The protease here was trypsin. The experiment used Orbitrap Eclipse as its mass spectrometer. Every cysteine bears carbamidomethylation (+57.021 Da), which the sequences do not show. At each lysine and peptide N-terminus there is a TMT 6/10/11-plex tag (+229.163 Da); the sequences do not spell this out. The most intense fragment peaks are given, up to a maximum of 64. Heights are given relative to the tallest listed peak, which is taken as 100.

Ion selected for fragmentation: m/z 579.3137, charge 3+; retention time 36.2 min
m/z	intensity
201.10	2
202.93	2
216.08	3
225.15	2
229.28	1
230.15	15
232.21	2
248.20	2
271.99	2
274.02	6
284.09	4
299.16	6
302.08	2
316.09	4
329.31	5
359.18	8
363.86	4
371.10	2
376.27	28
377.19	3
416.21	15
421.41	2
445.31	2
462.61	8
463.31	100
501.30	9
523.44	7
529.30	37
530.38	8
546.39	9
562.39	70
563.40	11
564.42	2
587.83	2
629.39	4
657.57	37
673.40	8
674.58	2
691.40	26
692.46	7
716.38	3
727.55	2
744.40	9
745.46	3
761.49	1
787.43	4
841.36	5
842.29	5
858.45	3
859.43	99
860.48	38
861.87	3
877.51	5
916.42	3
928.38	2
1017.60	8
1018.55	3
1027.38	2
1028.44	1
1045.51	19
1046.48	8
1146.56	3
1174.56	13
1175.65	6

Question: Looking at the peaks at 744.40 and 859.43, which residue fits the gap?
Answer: A residue mass of 115.03, that of aspartate (D), matches the observed gap of 115.03.

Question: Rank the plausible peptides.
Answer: {"EGLQSDWEVSK": 0.99}

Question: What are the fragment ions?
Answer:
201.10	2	?
202.93	2	?
216.08	3	?
225.15	2	?
229.28	1	?
230.15	15	?
232.21	2	?
248.20	2	?
271.99	2	?
274.02	6	?
284.09	4	?
299.16	6	?
302.08	2	?
316.09	4	?
329.31	5	?
359.18	8	?
363.86	4	?
371.10	2	?
376.27	28	y1
377.19	3	?
416.21	15	?
421.41	2	?
445.31	2	y2-18
462.61	8	?
463.31	100	y2
501.30	9	a3
523.44	7	?
529.30	37	b3
530.38	8	?
546.39	9	?
562.39	70	y3
563.40	11	y3 13C
564.42	2	?
587.83	2	?
629.39	4	?
657.57	37	?
673.40	8	y4-18
674.58	2	?
691.40	26	y4
692.46	7	?
716.38	3	?
727.55	2	?
744.40	9	b5
745.46	3	?
761.49	1	?
787.43	4	?
841.36	5	?
842.29	5	?
858.45	3	?
859.43	99	b6
860.48	38	y5-17
861.87	3	?
877.51	5	y5
916.42	3	?
928.38	2	?
1017.60	8	?
1018.55	3	?
1027.38	2	?
1028.44	1	?
1045.51	19	b7
1046.48	8	?
1146.56	3	a8
1174.56	13	b8
1175.65	6	?

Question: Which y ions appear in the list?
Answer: y1, y2, y3, y4 and y5.

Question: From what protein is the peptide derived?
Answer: Cadherin-17 (Cdh17, Q9R100), residues 709 to 719.

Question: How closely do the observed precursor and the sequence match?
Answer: -0.1 ppm, based on a calculated m/z of 579.3137.